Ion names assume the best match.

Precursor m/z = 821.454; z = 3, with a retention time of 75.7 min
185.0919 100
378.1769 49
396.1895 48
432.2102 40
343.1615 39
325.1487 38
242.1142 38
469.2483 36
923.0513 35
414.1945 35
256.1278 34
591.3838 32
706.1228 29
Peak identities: [(469.2483, "y4"), (923.0513, "y16++"), (432.2102, "b5"), (242.1142, "b3-H2O"), (343.1615, "b4-H2O"), (414.1945, "b5-H2O")]
Likeliest peptide: SATTAWLVEQVQRPTLVLAHNK
Assignment confidence: 0.60
Runners-up: something unlisted (0.40)

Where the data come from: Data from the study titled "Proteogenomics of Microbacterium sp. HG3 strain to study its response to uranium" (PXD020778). Organism(s): Microbacterium sp. Proteins were separated by SDS-PAGE, gel bands were excised and digested with trypsin, and peptides were analysed by nanoLC-MS/MS with a 180-min gradient on a Q Exactive HF. Experimental condition: strain: HG3. Proteolytic enzyme: trypsin. Measurements were performed with Q Exactive HF as the instrument.